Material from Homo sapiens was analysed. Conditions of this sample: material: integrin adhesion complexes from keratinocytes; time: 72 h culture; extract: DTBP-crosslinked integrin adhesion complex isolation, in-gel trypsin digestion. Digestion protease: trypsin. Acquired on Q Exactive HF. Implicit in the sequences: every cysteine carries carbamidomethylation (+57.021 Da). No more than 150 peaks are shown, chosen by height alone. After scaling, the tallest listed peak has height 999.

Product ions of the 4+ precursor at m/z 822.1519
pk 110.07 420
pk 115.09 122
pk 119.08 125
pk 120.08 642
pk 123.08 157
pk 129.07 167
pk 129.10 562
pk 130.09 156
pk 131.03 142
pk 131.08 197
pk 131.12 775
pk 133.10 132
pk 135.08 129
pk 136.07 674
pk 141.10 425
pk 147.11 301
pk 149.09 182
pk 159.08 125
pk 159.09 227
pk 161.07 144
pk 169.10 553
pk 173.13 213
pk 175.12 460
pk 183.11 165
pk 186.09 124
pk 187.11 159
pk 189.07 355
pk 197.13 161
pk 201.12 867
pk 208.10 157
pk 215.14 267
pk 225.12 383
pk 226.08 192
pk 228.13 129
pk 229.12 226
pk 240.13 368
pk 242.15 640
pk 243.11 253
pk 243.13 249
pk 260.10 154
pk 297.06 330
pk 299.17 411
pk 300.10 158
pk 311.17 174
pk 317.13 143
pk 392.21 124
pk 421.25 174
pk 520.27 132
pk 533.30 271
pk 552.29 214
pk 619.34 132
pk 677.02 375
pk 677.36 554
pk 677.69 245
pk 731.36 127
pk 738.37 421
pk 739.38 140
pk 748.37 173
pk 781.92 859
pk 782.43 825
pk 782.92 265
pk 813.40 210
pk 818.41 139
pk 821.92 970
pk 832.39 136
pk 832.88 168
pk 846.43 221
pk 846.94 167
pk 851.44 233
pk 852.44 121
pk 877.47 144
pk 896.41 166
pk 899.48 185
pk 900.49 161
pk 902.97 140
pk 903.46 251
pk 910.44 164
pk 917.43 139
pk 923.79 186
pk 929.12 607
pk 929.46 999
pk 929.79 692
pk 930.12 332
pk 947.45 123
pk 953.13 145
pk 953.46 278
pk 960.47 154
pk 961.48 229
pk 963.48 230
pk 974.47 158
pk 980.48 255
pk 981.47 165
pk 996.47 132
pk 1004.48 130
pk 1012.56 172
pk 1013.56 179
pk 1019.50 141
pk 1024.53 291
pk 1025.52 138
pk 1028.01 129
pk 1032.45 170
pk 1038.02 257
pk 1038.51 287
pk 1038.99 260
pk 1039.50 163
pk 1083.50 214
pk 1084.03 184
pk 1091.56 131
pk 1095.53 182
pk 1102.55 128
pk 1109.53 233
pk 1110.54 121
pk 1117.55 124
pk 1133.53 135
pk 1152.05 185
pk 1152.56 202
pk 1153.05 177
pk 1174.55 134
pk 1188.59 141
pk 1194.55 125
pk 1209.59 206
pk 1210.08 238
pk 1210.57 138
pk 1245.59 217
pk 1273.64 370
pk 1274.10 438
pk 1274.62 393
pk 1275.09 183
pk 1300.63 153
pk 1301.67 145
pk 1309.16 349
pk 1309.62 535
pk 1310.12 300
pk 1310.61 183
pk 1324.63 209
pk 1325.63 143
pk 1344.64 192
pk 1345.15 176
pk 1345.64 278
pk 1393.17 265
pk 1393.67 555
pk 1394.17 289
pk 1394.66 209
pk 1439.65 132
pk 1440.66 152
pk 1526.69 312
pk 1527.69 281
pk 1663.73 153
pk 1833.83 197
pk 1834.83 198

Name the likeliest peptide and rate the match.
LQGMAPAAGADLDKIGLHSDSQEELWMFVR
Estimated confidence: probable

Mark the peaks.
* 929.46 = y25^3+ isotope
* 929.79 = y25^3+ 2nd isotope
* 120.08 = F immonium
* 242.15 = b2
* 929.12 = y25^3+
* 1393.67 = y25^2+ isotope
* 175.12 = y1
* 738.37 = y5
* 110.07 = H immonium
* 299.17 = b3
* 225.12 = b2-NH3
* 1273.64 = y22^2+
* 240.13 = int(APA)
* 1309.16 = y23^2+
* 930.12 = y25^3+ 3rd isotope
* 1526.69 = y12
* 1394.17 = y25^2+ 2nd isotope
* 1527.69 = y12 isotope
* 1345.64 = y24^2+ 2nd isotope
* 1393.17 = y25^2+
* 1038.02 = y17^2+
* 980.48 = y7
* 1109.53 = y8
* 851.44 = y6
* 963.48 = y7-NH3
* 159.09 = W immonium
* 552.29 = y4
* 1324.63 = y10
* 1209.59 = y20^2+
* 1152.56 = y19^2+ isotope
* 1834.83 = y15 isotope
* 1833.83 = y15
* 1344.64 = y24^2+
* 1152.05 = y19^2+
* 1095.53 = y18^2+
* 1345.15 = y24^2+ isotope
* 311.17 = int(APAA)
* 421.25 = y3
* 981.47 = b20^2+
* 260.10 = int(GMA)
* 1300.63 = y23-NH3^2+
* 1663.73 = y13
* 1440.66 = y11 isotope
* 317.13 = int(QGM)
* 1325.63 = y10 isotope
* 739.38 = y5 isotope
* 917.43 = y15^2+
* 832.39 = y13^2+
* 1439.65 = y11
* 996.47 = y27^3+
* 1194.55 = b13-NH3
* 852.44 = y6 isotope
* 1110.54 = y8 isotope

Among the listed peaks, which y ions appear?
y1, y3, y4, y5, y6, y7, y8, y10, y11, y12, y13, y15, y17, y18, y19, y20, y22, y23, y24, y25 and y27.